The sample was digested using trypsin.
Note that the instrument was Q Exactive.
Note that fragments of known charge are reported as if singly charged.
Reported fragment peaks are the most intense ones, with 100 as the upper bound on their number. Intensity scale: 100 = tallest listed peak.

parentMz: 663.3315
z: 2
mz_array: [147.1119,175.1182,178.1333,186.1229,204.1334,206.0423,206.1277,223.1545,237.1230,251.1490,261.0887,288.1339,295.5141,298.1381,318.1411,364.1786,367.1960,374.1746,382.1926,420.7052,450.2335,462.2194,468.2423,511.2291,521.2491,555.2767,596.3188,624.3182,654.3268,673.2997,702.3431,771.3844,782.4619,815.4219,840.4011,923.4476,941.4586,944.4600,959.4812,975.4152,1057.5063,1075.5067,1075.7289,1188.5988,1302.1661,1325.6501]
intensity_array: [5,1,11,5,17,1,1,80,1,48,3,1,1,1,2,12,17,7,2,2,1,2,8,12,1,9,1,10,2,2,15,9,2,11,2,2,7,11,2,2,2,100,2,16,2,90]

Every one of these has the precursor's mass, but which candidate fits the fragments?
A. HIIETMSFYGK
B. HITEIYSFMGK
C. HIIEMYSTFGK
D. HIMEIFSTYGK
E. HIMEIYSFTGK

Result: D, HIMEIFSTYGK. Matched b and y ion counts: 7 for A, 5 for B, 7 for C, 15 for D and 11 for E.

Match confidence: confident, 99%
Annotated peaks: y1 = 147.1119, y2-H2O = 186.1229, y2 = 204.1334, a2 = 223.1545, b2 = 251.1490, internal ME = 261.0887, b3-H2O = 364.1786, y3 = 367.1960, internal IME = 374.1746, b3 = 382.1926, b7-H2O++ = 420.7052, y4-H2O = 450.2335, y4 = 468.2423, b4 = 511.2291, y5 = 555.2767, a5 = 596.3188, b5 = 624.3182, p-H2O++ = 654.3268, y6 = 702.3431, b6 = 771.3844, y7 = 815.4219, b7-H2O = 840.4011, b8-H2O = 941.4586, y8 = 944.4600, y9-H2O = 1057.5063, y9 = 1075.5067, y10 = 1188.5988, p = 1325.6501